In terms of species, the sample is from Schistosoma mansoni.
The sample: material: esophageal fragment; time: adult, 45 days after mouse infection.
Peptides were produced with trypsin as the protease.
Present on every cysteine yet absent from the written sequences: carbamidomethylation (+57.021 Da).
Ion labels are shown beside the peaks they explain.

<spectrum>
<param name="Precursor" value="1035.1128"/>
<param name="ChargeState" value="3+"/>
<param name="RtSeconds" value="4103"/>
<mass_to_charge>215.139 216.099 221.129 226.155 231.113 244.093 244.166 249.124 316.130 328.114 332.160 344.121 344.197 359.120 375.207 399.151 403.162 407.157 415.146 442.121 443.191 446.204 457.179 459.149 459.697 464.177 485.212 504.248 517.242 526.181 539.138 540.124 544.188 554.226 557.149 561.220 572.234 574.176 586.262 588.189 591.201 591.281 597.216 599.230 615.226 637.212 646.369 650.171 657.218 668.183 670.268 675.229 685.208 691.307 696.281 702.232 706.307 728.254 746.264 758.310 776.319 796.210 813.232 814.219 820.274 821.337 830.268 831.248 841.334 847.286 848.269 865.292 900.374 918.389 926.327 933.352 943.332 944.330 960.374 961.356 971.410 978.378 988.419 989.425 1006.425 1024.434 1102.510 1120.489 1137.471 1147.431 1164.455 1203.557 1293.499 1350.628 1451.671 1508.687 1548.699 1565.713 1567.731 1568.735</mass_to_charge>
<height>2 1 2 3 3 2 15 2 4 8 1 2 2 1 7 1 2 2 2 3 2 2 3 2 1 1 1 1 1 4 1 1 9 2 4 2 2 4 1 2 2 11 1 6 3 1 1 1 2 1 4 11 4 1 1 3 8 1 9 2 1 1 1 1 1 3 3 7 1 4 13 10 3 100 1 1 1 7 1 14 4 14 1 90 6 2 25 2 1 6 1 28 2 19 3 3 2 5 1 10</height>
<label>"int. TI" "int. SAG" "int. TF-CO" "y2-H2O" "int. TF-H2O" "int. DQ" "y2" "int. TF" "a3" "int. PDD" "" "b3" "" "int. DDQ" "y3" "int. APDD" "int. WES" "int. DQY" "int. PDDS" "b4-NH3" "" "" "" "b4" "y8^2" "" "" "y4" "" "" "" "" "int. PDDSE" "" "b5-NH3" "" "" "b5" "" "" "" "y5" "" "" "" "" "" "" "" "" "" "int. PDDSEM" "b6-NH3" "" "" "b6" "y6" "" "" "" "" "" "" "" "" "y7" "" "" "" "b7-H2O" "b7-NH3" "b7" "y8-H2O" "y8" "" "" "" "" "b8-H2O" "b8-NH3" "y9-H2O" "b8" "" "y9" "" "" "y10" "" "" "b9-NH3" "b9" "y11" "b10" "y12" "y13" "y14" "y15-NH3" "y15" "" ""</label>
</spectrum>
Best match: NNDDDQYIWESSAGGTFTIAPDDSEMPK [99%]
Monoisotopic mass: 3102.3037 Da
Bond coverage: 22 of 27
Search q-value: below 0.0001
Organism: Schistosoma mansoni
Neutral mass: 3102.317 Da